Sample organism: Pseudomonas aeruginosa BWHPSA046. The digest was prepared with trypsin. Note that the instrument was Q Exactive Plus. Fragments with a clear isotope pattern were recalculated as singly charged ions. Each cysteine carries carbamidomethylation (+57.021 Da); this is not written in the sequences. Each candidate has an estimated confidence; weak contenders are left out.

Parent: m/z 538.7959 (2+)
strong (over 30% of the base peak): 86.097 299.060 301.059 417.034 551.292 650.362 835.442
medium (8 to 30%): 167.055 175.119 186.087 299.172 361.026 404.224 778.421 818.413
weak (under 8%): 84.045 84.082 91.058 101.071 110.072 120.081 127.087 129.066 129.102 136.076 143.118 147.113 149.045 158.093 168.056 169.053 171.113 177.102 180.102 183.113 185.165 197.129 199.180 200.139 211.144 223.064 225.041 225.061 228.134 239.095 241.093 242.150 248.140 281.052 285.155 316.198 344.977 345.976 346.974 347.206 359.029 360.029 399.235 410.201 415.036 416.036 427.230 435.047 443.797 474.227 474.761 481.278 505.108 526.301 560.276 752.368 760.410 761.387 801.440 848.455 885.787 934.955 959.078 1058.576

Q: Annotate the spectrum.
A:
ion	m/z
y1 +R	175.119
y3 +AT	347.206
y4 +G	404.224
y5 +F	551.292
y6 +V	650.362
y7 +Q	778.421
y8 +G	835.442
y9²⁺ +I	474.761
b2 +AG	129.066
b3 +I	242.150
b4 +G	299.172
b5 +Q	427.230
b6 +V	526.301
y1-NH3	158.093
y7-H2O	760.410
y7-NH3	761.387
y8-NH3	818.413
b5-NH3	410.201
a2	101.071
a5	399.235
internal-GI-CO	143.118
internal-GI	171.113
internal-GQ	186.087
internal-QV-CO	200.139
internal-QV	228.134
internal-GQV	285.155
imm. Q-NH3	84.045
imm. L/I	86.097
imm. F	120.081

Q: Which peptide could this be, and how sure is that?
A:
#1 AGIGQVFGATR (99%)

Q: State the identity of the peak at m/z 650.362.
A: m/z 650.362 represents y6, namely the last 6 residues (VFGATR), charge 1+.